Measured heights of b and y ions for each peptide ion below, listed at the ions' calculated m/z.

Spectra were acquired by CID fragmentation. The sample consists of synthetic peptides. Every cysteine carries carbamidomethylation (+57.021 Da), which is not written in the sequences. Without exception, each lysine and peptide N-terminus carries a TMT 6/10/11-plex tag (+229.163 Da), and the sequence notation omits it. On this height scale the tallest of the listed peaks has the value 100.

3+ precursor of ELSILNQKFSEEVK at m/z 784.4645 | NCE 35
359.213 42 b1
376.276 79 y1
472.297 37 b2
475.344 42 y2
559.329 42 b3
604.387 42 y3
662.897 32 y7^2
672.413 63 b4
692.932 63 b8^2
726.927 37 y8^2
733.429 42 y4
766.466 100 b9^2
809.982 16 b10^2
820.461 53 y5
840.490 68 y10^2
874.503 68 b11^2
897.032 21 y11^2
899.540 21 b6
939.025 68 b12^2
940.548 89 y12^2
967.530 68 y6
988.559 74 b13^2
997.090 53 y13^2
1027.599 16 b7
1324.788 5 y7

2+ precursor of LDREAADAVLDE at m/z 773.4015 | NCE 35
263.087 1 y2
343.254 6 b1
376.171 1 y3
443.253 3 b6^2
458.281 11 b2
500.767 52 b7^2
536.285 14 b8^2
544.765 2 y10^2
546.277 2 y5
585.819 30 b9^2
602.278 3 y11^2
614.382 15 b3
642.361 57 b10^2
661.304 5 y6
699.875 100 b11^2
732.341 3 y7
743.425 8 b4
803.378 1 y8
814.462 2 b5
885.499 4 b6
1000.526 7 b7
1071.563 4 b8
1088.522 5 y10
1170.632 11 b9
1203.549 2 y11
1283.716 2 b10

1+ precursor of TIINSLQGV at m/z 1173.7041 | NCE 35
331.218 1 b1
416.250 3 y4
444.302 13 b2
557.386 22 b3
671.429 24 b4
730.409 7 y7
758.461 36 b5
843.493 13 y8
871.545 51 b6
999.604 100 b7
1056.625 40 b8

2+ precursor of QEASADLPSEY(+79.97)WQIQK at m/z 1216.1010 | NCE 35
358.229 2 b1
376.276 8 y1
487.271 13 b2
504.334 10 y2
558.308 9 b3
617.418 10 y3
645.341 9 b4
716.378 9 b5
744.360 1 y9^2
745.477 3 y4
831.405 100 b6
858.416 2 y11^2
893.934 1 y12^2
931.556 8 y5
944.489 50 b7
1041.541 3 b8
1128.573 4 b9
1174.586 9 y6
1257.616 5 b10
1303.629 3 y7
1390.661 18 y8
1487.713 40 y9
1500.646 3 b11
1600.797 32 y10
1686.725 3 b12
1715.824 6 y11
1786.861 5 y12
1814.784 2 b13
1873.893 2 y13
1927.868 4 b14
1944.931 4 y14

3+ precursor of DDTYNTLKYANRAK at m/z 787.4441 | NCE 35
302.211 2 y3^2
345.197 20 b1
359.232 2 y4^2
376.276 23 y1
394.751 2 y5^2
447.313 12 y2
460.224 42 b2
476.282 5 y6^2
561.272 6 b3
603.414 3 y3
654.911 10 y7^2
705.387 29 b8^2
711.453 15 y8^2
717.457 2 y4
724.335 13 b4
761.977 19 y9^2
788.494 2 y5
818.999 15 y10^2
822.438 8 b10^2
838.378 9 b5
879.459 5 b11^2
900.530 16 y11^2
939.426 6 b6
951.054 73 y12^2
951.557 100 y6
957.510 15 b12^2
993.028 17 b13^2
1008.568 57 y13^2
1052.510 4 b7
1308.815 4 y7
1409.768 2 b8
1421.899 2 y8
1572.831 2 b9
1643.868 2 b10